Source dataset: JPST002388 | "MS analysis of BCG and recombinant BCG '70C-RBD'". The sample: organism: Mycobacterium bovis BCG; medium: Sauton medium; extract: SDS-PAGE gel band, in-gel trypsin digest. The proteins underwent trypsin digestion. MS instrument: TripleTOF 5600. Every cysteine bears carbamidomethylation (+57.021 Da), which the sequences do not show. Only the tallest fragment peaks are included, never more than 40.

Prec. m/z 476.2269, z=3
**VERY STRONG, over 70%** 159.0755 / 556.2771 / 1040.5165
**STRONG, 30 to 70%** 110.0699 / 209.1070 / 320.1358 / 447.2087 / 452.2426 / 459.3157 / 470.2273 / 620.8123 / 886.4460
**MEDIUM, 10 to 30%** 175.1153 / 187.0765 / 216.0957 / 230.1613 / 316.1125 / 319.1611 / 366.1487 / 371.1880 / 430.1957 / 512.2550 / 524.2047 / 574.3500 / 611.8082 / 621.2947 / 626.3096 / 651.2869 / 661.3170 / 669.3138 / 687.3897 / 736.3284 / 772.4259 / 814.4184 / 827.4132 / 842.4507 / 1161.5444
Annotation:
  459.32 y(3) +RKR
  230.16 y(3) 2+
  574.35 y(4) +D
  452.24 y(7) 2+ +AEE
  1040.52 y(8) +H
  556.28 y(9) 2+ +A
  620.81 y(10) 2+ +E
  316.11 b(3) +DAE
  524.20 b(5) +AH
  814.42 y(6)-H2O
  886.45 y(7)-NH3
  512.26 y(8)-NH3 2+
  611.81 y(10)-H2O 2+
  159.08 a(2)
  470.23 precursor-H2O 3+
  110.07 imm(H)
Candidate: DAEAHAEEDRKR
Confidence in the match: 99%
Molecular formula: C56H91N21O23
Calculated monoisotopic mass: 1425.6597 Da
Precursor mass error: -0.6 ppm
Bonds covered: 6 of 11
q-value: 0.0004